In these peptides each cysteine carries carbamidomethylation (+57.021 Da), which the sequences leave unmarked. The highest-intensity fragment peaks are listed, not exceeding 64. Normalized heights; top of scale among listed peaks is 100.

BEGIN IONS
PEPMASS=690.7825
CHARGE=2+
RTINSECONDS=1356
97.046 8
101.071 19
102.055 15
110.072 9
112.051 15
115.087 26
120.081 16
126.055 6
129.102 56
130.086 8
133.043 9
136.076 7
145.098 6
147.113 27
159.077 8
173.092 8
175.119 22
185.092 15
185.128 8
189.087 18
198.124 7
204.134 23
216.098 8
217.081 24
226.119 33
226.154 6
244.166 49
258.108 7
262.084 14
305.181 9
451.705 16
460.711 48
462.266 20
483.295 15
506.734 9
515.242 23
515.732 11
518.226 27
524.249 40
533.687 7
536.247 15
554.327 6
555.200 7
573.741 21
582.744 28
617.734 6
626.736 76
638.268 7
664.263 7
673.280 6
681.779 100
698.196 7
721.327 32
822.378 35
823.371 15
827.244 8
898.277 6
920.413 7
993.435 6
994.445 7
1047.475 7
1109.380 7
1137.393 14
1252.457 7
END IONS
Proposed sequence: SEEDAQEAPAAPK, carrying a calcium ion in place of two protons (+37.947 Da) at an undetermined site
Confidence: 0.90
From protein: Elongation factor 1-gamma (GL50803_0012102, A8BFR0) | Location: 223-235
Matched peaks:
y1	147.113
y2	244.166
y5	483.295
y6	554.327
y7	721.327
y9	920.413
y9++	460.711
y10++	518.226
y11++	582.744
b2	217.081
b7	827.244
b8	898.277
b11	1137.393
y1-H2O	129.102
y1-NH3	130.086
y2-H2O	226.154
y9-H2O++	451.705
y11-H2O++	573.741
y12-H2O++	638.268
a2	189.087
precursor-H2O++	681.779
imm Q	101.071
imm E	102.055

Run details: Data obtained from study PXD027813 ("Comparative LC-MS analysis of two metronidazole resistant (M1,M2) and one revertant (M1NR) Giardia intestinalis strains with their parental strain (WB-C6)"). Material from Giardia lamblia ATCC 50803 was analysed. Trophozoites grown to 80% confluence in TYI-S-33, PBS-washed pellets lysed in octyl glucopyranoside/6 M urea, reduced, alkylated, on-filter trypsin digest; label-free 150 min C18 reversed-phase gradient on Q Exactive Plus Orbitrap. Sample conditions: material: trophozoite cells; medium: TYI-S-33; strain: WB-C6; genotype: parental, metronidazole sensitive. Enzymatic digestion was performed using trypsin. The instrument in this experiment was Q Exactive Plus; ions were fragmented by HCD.